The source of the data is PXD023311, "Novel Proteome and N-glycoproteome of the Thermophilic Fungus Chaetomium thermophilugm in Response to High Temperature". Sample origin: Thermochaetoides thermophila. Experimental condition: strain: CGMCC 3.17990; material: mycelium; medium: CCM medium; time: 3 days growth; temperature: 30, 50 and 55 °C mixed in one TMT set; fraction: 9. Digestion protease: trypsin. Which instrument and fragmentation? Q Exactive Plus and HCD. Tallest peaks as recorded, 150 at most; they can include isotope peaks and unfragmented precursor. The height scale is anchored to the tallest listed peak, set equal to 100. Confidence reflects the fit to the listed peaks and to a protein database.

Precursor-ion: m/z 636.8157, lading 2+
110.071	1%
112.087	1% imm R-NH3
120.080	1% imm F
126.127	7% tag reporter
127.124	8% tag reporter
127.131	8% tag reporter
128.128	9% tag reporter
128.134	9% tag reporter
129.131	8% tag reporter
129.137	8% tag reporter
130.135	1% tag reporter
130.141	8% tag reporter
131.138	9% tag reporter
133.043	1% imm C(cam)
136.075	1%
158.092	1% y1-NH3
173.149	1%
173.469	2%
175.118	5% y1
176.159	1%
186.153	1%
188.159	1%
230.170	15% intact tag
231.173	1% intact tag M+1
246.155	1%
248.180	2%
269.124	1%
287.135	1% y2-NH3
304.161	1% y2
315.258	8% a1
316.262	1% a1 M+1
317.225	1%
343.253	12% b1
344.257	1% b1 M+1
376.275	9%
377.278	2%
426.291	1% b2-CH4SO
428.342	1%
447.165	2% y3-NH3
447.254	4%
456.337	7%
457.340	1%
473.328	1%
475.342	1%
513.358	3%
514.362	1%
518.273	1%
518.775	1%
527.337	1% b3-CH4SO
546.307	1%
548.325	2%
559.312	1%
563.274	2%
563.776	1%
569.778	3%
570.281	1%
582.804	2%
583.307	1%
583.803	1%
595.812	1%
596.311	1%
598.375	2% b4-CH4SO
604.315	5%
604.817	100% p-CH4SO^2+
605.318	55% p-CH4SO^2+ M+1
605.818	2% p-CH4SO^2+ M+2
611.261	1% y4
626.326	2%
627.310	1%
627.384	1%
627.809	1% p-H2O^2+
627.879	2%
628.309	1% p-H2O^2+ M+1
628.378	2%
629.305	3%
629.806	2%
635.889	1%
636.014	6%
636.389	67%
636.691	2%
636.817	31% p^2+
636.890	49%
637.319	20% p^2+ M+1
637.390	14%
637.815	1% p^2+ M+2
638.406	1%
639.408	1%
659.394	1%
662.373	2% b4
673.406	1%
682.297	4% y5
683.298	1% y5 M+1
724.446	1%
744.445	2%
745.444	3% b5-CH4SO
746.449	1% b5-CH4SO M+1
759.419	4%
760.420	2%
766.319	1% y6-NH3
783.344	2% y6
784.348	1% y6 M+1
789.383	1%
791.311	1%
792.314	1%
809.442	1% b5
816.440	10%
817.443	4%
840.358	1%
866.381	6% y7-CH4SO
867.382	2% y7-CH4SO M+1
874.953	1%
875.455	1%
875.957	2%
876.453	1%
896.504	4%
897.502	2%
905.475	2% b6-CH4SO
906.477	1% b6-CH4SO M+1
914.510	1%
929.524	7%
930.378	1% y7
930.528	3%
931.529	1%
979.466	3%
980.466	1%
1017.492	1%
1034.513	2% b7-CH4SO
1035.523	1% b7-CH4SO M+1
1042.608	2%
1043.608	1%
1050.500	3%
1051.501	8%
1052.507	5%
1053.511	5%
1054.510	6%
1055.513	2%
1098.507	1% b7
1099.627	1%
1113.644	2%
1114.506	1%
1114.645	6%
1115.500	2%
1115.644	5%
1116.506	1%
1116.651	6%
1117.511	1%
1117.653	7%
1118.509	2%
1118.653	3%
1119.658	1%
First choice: [TMT6plex]-LM[Oxidation]TAFC[Carbamidomethyl]ER
Match probability: 90%
Other contenders: none in contention
Formula: C51[13C]4H90N13[15N]O16S2
Calculated monoisotopic mass: 1271.6205 Da
Backbone bonds with an ion: 7 of 7
Taxon: Chaetomium thermophilum
Measured neutral mass: 1271.617 Da
Probably mixed in: [TMT6plex]-LLGPNGDK[TMT6plex]/2 at m/z 636.39, with y1 376.275, b2 456.337, b3 513.358, y3 548.325, y5 759.419, y6 816.440, b7 896.504, y7 929.524